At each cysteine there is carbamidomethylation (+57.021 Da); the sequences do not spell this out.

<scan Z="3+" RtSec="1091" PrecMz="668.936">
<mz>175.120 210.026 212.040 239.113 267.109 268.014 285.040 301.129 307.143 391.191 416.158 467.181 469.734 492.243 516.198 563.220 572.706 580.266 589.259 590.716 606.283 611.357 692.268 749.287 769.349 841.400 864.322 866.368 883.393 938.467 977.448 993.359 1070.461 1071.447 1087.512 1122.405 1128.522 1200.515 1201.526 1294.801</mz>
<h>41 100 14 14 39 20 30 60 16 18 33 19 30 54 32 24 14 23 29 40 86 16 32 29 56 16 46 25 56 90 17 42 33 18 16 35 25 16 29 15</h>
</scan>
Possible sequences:
1. YHDFEGDEENYNTSER (99%)
Modifications: none
Theoretical neutral mass: 2003.7769 Da
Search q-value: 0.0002
Residues the ladder does not order: Y1-H2, S14-E15
Fragment assignments:
175.12,y1
391.19,y3
492.24,y4
606.28,y5
769.35,y6
883.39,y7
301.13,b2
416.16,b3
563.22,b4
692.27,b5
749.29,b6
864.32,b7
993.36,b8
1122.41,b9
589.26,y5-NH3
866.37,y7-NH3

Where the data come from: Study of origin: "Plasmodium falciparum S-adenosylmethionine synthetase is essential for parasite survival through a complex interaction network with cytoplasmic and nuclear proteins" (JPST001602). Sample conditions: organism: Plasmodium falciparum; strain: NF54; extract: streptavidin pull-down of biotinylated proteins; method: nanoLC-MS/MS Orbitrap Exploris 480 DDA positive mode. Protein cleavage by trypsin. These are HCD spectra.